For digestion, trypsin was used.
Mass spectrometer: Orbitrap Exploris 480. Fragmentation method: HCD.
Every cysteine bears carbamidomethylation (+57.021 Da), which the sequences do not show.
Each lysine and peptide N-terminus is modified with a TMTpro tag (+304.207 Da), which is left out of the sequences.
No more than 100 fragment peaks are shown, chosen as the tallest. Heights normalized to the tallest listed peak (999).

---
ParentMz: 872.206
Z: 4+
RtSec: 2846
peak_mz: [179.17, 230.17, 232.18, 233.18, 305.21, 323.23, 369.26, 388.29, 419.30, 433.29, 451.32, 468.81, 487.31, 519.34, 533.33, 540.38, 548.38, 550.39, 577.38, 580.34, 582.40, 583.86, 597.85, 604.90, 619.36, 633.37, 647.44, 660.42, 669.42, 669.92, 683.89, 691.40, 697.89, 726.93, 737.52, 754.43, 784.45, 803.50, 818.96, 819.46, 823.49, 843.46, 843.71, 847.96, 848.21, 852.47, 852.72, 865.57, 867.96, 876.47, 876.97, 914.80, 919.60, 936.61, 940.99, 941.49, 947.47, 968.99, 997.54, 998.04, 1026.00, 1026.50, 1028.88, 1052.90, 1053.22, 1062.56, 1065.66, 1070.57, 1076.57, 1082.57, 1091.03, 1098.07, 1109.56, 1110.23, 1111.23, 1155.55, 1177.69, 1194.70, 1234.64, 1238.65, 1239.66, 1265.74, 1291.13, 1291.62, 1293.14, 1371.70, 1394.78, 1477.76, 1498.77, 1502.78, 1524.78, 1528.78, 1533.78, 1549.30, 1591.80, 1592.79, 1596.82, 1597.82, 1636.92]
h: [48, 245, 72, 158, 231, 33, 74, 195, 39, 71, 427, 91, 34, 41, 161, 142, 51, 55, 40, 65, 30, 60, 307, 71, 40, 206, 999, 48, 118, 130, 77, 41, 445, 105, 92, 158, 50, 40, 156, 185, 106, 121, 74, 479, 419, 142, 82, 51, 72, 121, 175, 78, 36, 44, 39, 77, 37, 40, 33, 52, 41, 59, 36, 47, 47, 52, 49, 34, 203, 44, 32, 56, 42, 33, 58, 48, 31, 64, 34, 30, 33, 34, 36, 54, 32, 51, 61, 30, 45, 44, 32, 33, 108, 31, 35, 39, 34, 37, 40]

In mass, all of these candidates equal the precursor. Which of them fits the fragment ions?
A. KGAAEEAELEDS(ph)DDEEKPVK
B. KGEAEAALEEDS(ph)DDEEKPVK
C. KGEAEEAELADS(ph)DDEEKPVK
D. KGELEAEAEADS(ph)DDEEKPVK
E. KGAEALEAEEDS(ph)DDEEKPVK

The answer is A. Matched b and y ion counts: 26 for A, 19 for B, 14 for C, 14 for D and 19 for E.

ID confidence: very high
Fragment matches: 305.21 (whole tag), 369.26 (b1++), 433.29 (b3++), 451.32 (y1), 468.81 (b4++), 533.33 (b5++), 540.38 (y4++), 550.39 (y2), 597.85 (b6++), 604.90 (y5++), 633.37 (b7++), 647.44 (y3), 660.42 (y6-H2O++), 669.42 (y6++), 669.92 (y6++ isotope), 691.40 (internal EEK), 697.89 (b8++), 726.93 (y7++), 737.52 (b1), 754.43 (b9++), 784.45 (y8++), 818.96 (b10++), 819.46 (b10++ isotope), 865.57 (b3), 876.47 (b11++), 876.97 (b11++ isotope), 936.61 (b4), 940.99 (y11-H3PO4++), 941.49 (y11-H3PO4++ isotope), 997.54 (y12-H3PO4++), 998.04 (y12-H3PO4++ isotope), 1026.00 (b14-H3PO4++), 1026.50 (b14-H3PO4++ isotope), 1065.66 (b5), 1194.70 (b6), 1265.74 (b7), 1394.78 (b8), 1636.92 (b10)